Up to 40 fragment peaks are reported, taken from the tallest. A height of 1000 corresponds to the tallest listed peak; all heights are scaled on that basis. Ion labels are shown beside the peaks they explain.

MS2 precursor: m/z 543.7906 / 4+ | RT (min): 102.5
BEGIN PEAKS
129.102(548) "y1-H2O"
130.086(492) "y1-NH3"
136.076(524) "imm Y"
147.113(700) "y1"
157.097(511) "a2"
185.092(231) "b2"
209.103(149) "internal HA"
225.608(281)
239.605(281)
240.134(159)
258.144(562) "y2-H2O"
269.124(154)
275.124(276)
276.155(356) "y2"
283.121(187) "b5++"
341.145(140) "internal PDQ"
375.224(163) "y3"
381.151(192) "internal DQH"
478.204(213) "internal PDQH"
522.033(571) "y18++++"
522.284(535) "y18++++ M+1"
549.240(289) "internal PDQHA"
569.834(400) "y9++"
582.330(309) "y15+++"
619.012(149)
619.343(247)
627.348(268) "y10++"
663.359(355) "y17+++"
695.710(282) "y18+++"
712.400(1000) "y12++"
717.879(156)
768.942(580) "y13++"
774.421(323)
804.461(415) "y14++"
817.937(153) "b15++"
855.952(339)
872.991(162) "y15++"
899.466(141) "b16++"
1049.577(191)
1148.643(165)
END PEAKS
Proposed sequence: SPDQHALGLDALRFLYVEK - confident, 99%
Modified residues: none | Elemental formula: C99H154N26O29 | Backbone bonds with an ion: 12 of 18 | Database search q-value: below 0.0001 | Taxon: Trichoplusia ni | Order not fixed by the main ion series: D3-Q4, G8-L9, A11-L15

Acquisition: The sample was sourced from Trichoplusia ni. The sample: strain: High Five cells; material: purified recombinant human UBR4/KCMF1/CALM1 complex with copurified insect proteins; extract: HisTrap affinity and size-exclusion purification. Proteins were cut into peptides with trypsin. For these measurements the instrument was Orbitrap Exploris 480 and fragmentation was done by HCD.